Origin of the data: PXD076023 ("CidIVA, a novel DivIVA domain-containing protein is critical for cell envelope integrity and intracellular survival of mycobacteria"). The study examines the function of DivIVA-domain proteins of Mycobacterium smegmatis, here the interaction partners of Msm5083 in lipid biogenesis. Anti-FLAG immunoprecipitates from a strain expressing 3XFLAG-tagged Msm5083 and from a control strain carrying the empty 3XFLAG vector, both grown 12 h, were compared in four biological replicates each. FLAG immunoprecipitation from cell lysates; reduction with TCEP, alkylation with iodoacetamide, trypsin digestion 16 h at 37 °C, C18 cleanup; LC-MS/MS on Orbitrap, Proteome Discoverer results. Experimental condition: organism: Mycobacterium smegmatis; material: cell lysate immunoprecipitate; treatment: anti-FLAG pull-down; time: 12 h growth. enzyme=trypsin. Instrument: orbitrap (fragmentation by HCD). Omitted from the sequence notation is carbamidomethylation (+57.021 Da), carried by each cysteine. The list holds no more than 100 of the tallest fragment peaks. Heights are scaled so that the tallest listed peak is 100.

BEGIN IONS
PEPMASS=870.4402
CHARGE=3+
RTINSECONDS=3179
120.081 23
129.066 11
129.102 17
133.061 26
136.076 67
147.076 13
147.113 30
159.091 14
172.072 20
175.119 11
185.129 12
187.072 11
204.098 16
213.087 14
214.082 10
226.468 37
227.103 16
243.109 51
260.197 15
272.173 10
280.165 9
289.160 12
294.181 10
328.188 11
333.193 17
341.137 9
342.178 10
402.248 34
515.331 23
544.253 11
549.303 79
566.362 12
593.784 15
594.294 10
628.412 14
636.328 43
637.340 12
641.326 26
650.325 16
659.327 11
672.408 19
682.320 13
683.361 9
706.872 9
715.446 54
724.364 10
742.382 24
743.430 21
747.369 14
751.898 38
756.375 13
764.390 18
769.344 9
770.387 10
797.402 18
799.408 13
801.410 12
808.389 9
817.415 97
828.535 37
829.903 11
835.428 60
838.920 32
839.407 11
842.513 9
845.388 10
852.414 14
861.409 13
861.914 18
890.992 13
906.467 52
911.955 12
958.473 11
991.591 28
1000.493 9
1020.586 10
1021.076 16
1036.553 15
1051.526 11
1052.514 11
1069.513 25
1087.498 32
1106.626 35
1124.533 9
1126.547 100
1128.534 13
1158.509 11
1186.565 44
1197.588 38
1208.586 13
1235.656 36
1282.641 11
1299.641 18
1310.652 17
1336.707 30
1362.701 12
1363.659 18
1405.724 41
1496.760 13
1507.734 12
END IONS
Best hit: NGAVDALTTDEVILAGYAAQSPGTFK
Assignment confidence: 99%
Mods: none | Explained intensity: 44% | Bonds covered: 17 of 25 | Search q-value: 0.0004 | Order not fixed by the main ion series: N1-G2, D5-L7, T9-E11, G16-Y17, P22-T24
Assigned peaks:
m/z 120.08: immonium F
m/z 129.07: int GA
m/z 129.10: y1-H2O
m/z 136.08: immonium Y
m/z 147.11: y1
m/z 172.07: b2
m/z 185.13: int AL
m/z 187.07: int DA
m/z 243.11: b3
m/z 294.18: y2
m/z 342.18: b4
m/z 549.30: y5
m/z 636.33: y6
m/z 641.33: b7
m/z 724.36: b8-H2O
m/z 742.38: b8
m/z 747.37: y7-NH3
m/z 764.39: y7
m/z 817.42: y8-H2O
m/z 835.43: y8
m/z 906.47: y9
m/z 1051.53: y10-H2O
m/z 1052.51: y10-NH3
m/z 1087.50: b11
m/z 1126.55: y11
m/z 1186.57: b12
m/z 1197.59: y12
m/z 1299.64: b13
Further peaks fit a co-eluting peptide: M[+15.9949]PCTEDYLSLILNR, 2+, precursor 870.92. Ions: y1 175.12, y2 289.16, y3 402.25, y4 515.33, y5 628.41, y6 715.45, y7 828.54, y8 991.59, y9 1106.63, y10 1235.66, y11 1336.71